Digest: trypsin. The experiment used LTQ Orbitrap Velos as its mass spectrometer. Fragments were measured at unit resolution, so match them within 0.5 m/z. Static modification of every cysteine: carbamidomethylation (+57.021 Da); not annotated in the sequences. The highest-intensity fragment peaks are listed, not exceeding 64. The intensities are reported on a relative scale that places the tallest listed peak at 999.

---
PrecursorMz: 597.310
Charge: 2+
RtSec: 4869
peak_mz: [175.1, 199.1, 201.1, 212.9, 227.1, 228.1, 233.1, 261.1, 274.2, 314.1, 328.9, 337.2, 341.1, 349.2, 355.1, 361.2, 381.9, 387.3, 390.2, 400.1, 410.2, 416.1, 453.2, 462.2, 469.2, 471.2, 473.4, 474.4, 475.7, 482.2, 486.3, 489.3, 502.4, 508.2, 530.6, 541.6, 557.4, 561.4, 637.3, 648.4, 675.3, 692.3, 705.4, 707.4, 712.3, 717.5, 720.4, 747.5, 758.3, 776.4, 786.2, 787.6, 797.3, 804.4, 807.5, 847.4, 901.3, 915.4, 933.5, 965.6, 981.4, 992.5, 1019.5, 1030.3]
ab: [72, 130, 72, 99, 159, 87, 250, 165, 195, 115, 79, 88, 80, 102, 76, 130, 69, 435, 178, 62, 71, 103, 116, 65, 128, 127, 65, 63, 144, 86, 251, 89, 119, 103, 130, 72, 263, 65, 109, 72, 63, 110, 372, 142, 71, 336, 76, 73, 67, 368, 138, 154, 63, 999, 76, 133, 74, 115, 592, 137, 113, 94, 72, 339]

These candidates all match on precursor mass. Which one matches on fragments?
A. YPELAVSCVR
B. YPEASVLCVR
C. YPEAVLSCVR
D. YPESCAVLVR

The answer is D.

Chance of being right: 0.99
Peak labels: y1 at 175.1 | a2 at 233.1 | b2 at 261.1 | y2 at 274.2 | y3 at 387.3 | b3 at 390.2 | y4 at 486.3 | y5 at 557.4 | b5 at 637.3 | y6 at 717.5 | y7 at 804.4 | b7 at 807.5 | y8 at 933.5 | b9 at 1019.5